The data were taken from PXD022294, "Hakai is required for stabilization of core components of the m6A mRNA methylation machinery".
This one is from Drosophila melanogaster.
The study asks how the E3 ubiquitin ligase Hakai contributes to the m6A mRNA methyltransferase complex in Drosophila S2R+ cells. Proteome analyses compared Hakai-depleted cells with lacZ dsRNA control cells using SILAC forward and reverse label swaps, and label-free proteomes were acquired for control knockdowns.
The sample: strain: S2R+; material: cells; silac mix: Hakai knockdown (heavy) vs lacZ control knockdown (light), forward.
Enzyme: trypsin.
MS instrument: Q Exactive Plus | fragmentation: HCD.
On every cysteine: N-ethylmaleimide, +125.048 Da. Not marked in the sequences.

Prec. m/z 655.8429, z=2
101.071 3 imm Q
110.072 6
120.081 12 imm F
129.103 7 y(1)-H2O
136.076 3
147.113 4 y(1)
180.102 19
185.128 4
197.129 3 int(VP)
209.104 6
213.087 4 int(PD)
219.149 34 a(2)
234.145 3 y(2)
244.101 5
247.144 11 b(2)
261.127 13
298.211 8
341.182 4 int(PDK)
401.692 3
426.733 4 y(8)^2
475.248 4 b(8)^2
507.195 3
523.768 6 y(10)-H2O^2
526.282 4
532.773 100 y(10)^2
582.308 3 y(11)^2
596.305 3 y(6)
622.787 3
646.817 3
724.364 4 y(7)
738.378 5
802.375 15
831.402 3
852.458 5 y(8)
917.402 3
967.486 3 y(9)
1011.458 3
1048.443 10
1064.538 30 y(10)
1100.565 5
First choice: FVPDKQFSGASK (confidence 99%)
Chemical formula: C60H91N15O18; Mass error: +3.5 ppm; Cleavages seen: 9 of 11; Taxon: Drosophila melanogaster; Residues the ladder does not order: F7-S8, G9-A10